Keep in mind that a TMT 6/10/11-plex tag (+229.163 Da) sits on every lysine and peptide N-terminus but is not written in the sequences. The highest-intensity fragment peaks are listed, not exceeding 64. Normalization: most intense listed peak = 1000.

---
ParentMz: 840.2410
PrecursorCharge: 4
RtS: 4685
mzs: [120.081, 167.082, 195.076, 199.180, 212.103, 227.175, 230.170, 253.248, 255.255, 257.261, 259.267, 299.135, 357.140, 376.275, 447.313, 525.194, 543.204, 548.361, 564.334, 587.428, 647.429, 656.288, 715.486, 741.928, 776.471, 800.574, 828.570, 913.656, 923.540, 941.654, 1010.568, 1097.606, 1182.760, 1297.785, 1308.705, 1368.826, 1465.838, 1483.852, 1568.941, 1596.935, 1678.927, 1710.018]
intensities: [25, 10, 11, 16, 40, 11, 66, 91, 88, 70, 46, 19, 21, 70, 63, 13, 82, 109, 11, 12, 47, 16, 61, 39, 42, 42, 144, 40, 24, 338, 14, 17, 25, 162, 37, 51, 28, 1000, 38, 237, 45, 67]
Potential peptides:
* KGAILPGSDADIIILNPNSSFEVTAK, very strong
Calculated monoisotopic mass: 3356.9164 Da
Precursor error: +5.5 ppm
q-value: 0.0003
From protein: dihydropyrimidinase (KIW84_020585, A0A9D4Y6S0)
Location: 437-462
Taxon: Pisum sativum
Measured neutral mass: 3356.935 Da
Ions assigned: 376.275 y1+, 447.313 y2+, 548.361 y3+, 647.429 y4+, 776.471 y5+, 923.540 y6+, 1010.568 y7+, 1097.606 y8+, 1308.705 y10+, 587.428 b1+, 715.486 b3+, 828.570 b4+, 941.654 b5+, 1182.760 b8+, 1297.785 b9+, 1368.826 b10+, 1483.852 b11+, 1596.935 b12+, 1710.018 b13+, 1465.838 b11-H2O+, 800.574 a4+, 913.656 a5+, 1568.941 a12+, 199.180 int IL-CO, 212.103 int NP, 227.175 int IL, 299.135 int PNS, 357.140 int PGSD, 543.204 int PGSDAD, 120.081 Imm-F, 230.170 whole tag

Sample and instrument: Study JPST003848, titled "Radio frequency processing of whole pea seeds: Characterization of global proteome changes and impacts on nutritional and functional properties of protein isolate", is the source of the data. In terms of species, the sample is from Lathyrus oleraceus subsp. oleraceus. The sample: material: seed protein isolate. Proteolytic enzyme: trypsin. Instrument: Q Exactive.